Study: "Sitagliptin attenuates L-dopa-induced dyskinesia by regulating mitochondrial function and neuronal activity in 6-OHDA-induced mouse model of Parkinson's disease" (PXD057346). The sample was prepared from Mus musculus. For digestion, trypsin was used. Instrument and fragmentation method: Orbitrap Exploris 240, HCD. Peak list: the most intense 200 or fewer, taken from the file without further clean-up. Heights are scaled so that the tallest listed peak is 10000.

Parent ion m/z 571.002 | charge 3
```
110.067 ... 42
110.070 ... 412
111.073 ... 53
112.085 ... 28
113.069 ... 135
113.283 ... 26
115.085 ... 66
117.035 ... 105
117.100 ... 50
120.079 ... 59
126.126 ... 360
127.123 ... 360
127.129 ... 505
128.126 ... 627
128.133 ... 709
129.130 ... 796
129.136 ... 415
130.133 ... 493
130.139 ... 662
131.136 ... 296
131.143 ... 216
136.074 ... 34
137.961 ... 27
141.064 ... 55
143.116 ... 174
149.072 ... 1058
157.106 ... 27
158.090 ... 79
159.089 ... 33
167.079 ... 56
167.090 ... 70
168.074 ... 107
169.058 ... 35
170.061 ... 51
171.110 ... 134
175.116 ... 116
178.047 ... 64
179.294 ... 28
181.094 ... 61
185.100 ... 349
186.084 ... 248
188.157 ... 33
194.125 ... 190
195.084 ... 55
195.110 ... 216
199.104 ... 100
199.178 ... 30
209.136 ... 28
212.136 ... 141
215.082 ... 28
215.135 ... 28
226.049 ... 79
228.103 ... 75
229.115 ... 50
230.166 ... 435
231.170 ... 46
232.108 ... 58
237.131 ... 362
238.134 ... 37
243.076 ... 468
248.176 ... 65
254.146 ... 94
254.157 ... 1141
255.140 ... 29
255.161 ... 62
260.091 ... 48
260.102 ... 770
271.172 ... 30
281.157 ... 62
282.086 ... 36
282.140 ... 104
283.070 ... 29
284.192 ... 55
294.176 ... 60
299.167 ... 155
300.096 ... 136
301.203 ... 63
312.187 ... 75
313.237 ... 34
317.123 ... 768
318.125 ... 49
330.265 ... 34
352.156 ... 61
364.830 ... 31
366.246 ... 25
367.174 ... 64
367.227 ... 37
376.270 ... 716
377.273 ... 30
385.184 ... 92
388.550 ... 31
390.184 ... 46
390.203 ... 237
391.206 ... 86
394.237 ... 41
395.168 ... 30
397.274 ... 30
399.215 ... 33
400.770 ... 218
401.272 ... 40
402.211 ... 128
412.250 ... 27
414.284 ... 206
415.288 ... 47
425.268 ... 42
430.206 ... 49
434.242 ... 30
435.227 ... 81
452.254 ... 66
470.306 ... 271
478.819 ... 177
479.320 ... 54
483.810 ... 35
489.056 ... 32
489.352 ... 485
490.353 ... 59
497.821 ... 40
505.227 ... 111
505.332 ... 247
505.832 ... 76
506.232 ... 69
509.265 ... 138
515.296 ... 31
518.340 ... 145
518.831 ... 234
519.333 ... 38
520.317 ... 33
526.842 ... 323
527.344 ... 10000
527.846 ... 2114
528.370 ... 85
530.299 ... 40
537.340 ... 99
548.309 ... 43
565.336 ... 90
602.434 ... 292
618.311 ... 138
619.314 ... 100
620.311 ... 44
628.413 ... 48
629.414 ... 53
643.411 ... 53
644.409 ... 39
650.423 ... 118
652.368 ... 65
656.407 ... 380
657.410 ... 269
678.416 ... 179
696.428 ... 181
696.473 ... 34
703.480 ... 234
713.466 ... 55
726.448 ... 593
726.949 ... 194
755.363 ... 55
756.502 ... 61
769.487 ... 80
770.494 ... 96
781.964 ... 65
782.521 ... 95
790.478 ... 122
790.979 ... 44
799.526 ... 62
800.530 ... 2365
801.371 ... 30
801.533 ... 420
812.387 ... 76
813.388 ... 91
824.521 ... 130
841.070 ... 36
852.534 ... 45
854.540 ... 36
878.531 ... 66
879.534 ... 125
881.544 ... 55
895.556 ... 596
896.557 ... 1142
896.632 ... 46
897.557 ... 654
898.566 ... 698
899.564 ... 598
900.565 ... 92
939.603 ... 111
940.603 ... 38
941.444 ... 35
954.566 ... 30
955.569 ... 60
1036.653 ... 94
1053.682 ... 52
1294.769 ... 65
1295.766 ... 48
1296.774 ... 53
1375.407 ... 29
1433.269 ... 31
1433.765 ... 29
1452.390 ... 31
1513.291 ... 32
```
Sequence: MQGILDPRPTIIK[+229.1629] [0.99]
Elemental formula: C74[13C]4H136N19[15N]O20S; Calculated mass: 1710.0065 Da; Bond coverage: 11 of 12; Protein match: Gephyrin (Gphn, Q8BUV3); Organism: Mus musculus
Peak labels: 112.09 = R-NH3 immonium, 126.13 = reporter, 127.12 = reporter, 127.13 = reporter, 128.13 = reporter, 128.13 = reporter, 129.13 = reporter, 129.14 = reporter, 130.13 = reporter, 130.14 = reporter, 131.14 = reporter, 131.14 = reporter, 143.12 = int GI-CO, 158.09 = int QG-CO, 171.11 = int GI, 181.09 = int PT-H2O, 186.08 = int QG, 199.10 = int PT, 215.14 = int TI, 229.12 = int LD, 230.17 = whole tag, 231.17 = whole tag iso1, 232.11 = a2, 243.08 = b2-NH3, 254.16 = int PR, 255.16 = int PR iso1, 260.10 = b2, 284.19 = int GIL, 294.18 = int PTI-H2O, 299.17 = int QGI, 300.10 = b3-NH3, 312.19 = int PTI, 317.12 = b3, 318.13 = b3 iso1, 376.27 = y1, 377.27 = y1 iso1, 399.22 = int GILD, 400.77 = y5++, 401.27 = y5++ iso1, 402.21 = a4, 412.25 = int QGIL, 425.27 = int PTII, 430.21 = b4, 452.25 = int PRPT, 470.31 = y6-NH3++, 478.82 = y6++, 479.32 = y6++ iso1, 489.35 = y2, 490.35 = y2 iso1, 518.34 = y7-H2O++, 518.83 = y7-NH3++, 519.33 = y7-NH3++ iso1, 527.34 = y7++, 527.85 = y7++ iso1, 565.34 = int PRPTI, 602.43 = y3, 678.42 = int PRPTII, 703.48 = y4, 726.45 = y11++, 726.95 = y11++ iso1, 755.36 = b7, 781.96 = y12-NH3++, 782.52 = y5-H2O, 790.48 = y12++, 790.98 = y12++ iso1, 800.53 = y5, 801.53 = y5 iso1, 939.60 = y6-NH3, 940.60 = y6-NH3 iso1, 1036.65 = y7-NH3, 1053.68 = y7